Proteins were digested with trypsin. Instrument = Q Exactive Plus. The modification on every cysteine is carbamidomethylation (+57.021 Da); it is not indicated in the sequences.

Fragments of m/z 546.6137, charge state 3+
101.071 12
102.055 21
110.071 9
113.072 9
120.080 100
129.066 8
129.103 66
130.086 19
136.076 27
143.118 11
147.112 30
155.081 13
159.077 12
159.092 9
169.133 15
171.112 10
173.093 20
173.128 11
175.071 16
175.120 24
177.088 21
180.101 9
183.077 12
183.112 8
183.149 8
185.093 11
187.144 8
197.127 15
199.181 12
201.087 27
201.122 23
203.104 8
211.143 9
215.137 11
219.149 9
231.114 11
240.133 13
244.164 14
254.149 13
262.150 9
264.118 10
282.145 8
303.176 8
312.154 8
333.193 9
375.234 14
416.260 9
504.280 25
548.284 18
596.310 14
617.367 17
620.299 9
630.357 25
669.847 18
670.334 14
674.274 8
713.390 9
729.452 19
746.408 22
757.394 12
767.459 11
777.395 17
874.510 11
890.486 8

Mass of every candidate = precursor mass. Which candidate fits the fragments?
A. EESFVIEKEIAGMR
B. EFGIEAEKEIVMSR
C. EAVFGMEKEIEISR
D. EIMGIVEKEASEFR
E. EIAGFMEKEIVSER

C, i.e. EAVFGMEKEIEISR. Matched b and y ions by option: 1 for A, 4 for B, 10 for C, 1 for D and 1 for E.

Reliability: secure, 99%
Marked peaks:
175.12 → y1
262.15 → y2
375.23 → y3
504.28 → y4
617.37 → y5
746.41 → y6
874.51 → y7
596.31 → y10++
669.85 → y11++
201.09 → b2
183.08 → b2-H2O
282.15 → b3-H2O
102.06 → a1
173.09 → a2
120.08 → imm. F